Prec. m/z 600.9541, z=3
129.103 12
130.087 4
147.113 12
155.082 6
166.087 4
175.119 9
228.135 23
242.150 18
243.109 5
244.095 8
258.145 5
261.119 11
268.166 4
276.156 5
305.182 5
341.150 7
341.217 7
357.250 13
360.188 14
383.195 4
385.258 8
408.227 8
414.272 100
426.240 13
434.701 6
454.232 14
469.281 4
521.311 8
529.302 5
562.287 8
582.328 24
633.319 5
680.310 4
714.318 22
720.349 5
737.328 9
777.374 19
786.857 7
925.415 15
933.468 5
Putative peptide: RAEQDNPGGVGSAGAETGK
Confidence: confident
Could also be: n/a
Modified residues: none | Monoisotopic mass: 1799.8398 Da | Error: +0.4 ppm | Explained intensity: 25% | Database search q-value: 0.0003 | Protein match: mRNA m(6)A methyltransferase (METTL3, A0A8V0XKP3) | Protein positions: 185-203 | Organism: Gallus gallus | Neutral mass: 1799.840 Da
Fragment annotation:
mz,ion
129.103,y1-18
130.087,y1-17
147.113,y1
305.182,y3
434.701,b8(2+)
562.287,y6
633.319,y7
714.318,b6
720.349,y8
777.374,y9
925.415,b9
933.468,y11

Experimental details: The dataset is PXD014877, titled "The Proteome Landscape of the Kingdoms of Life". Conditions of this sample: organism: Gallus gallus; fraction: high-pH fraction 7. Protease: trypsin. The spectra come from Q Exactive, and fragmentation was by HCD.